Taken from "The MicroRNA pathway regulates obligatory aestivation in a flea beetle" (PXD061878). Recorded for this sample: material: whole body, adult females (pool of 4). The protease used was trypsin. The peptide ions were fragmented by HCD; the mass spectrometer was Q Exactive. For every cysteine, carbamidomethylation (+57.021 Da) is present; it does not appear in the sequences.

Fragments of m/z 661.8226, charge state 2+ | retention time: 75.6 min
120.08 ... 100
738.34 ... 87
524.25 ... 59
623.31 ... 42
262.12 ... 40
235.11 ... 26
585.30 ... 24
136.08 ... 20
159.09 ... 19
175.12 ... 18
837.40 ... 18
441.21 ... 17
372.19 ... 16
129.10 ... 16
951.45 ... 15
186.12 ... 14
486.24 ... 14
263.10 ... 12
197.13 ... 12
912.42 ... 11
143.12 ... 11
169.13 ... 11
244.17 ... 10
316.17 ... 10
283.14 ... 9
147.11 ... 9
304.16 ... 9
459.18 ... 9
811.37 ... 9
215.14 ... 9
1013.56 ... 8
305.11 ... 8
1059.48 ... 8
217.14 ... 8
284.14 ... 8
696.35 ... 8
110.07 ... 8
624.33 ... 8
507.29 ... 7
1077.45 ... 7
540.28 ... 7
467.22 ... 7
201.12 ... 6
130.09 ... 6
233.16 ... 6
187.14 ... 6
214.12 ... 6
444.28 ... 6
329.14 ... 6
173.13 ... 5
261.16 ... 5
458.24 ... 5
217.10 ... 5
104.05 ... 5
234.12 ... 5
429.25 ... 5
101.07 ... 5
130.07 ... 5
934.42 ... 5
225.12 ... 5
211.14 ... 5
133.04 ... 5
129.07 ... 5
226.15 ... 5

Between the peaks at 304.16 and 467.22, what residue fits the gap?
For a gap of 163.06, the match is tyrosine (Y), with residue mass 163.06.

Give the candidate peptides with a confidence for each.
[Gln->pyro-Glu]-QLFNVDVGYER
Conf.: secure, 99%
Other possibilities: -

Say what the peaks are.
120.08 imm(F); 738.34 y6; 524.25 y4; 623.31 y5; 262.12 int. FN; 585.30 b5; 136.08 imm(Y); 175.12 y1; 837.40 y7; 372.19 b3; 951.45 y8; 186.12 int. NV-CO; 486.24 b4; 197.13 a2; 304.16 y2; 467.22 y3; 233.16 int. LF-CO; 214.12 int. NV; 329.14 int. NVD; 261.16 int. LF; 458.24 a4; 234.12 int. FN-CO; 101.07 imm(Q); 934.42 y8-NH3; 225.12 b2

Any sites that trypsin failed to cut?
No, none.

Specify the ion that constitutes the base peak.
m/z 120.08 is assigned as imm(F), that is, the immonium ion of phenylalanine.